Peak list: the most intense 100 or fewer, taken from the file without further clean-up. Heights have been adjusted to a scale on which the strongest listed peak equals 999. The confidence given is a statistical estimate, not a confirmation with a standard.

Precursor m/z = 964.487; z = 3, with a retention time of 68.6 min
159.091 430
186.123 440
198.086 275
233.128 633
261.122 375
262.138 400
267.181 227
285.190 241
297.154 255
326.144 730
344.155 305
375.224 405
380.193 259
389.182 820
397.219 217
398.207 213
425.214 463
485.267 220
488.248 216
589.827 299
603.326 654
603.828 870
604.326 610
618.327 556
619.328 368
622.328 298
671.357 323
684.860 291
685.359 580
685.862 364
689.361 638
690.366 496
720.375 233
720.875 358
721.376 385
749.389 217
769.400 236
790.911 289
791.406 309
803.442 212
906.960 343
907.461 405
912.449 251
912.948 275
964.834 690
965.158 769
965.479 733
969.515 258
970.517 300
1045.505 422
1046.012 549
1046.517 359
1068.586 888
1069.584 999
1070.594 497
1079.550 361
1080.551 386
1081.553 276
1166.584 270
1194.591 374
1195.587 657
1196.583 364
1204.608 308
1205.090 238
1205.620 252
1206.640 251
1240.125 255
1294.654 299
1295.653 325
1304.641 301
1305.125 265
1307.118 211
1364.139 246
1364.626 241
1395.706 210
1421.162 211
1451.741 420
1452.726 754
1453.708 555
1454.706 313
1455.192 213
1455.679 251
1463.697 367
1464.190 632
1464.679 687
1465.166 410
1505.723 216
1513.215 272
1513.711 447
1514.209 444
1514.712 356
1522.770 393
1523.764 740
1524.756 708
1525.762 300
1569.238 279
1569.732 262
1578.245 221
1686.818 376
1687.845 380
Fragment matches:
y2 +DK	262.138
y3 +L	375.224
y5 +GW	618.327
y6 +A	689.361
y9 +YNI	1079.550
y10 +D	1194.591
y13 +GTV	1451.741
y14 +A	1522.770
b2 +GK	186.123
b3 +V	285.190
b5 +EA	485.267
b6 +H	622.328
b7 +F	769.400
b9 +SL	969.515
b10 +V	1068.586
b11^2 +H	603.326
b12^2 +Y	684.860
b13^2 +A	720.375
y6-18	671.357
y23-18^2	1294.654
b3-18	267.181
b15-17^2	790.911
b25-17^2	1364.139
imm(W)	159.091
b11^2 isotope	603.828
b11^2 2nd isotope	604.326
y5 isotope	619.328
b12^2 isotope	685.359
b12^2 2nd isotope	685.862
y6 isotope	690.366
b13^2 isotope	720.875
b13^2 2nd isotope	721.376
b15-17^2 isotope	791.406
b9 isotope	970.517
b10 isotope	1069.584
b10 2nd isotope	1070.594
y9 isotope	1080.551
y9 2nd isotope	1081.553
y10 isotope	1195.587
y10 2nd isotope	1196.583
y14 isotope	1523.764
y14 2nd isotope	1524.756
y14 3rd isotope	1525.762
Peptide: GKVEAHFSLVHYAGTVDYNIAGWLDK picked at isotope +1 (0.50); else none of these (0.50)
Measured neutral mass: 2890.439 Da (M+1 peak)

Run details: Taxon: Mus musculus. Experimental condition: material: tibialis anterior muscle (pooled); extract: diGly (K-ε-GG) ubiquitin remnant peptide enrichment. Enzyme: trypsin. MS/MS on Orbitrap Fusion Lumos, fragmentation by HCD.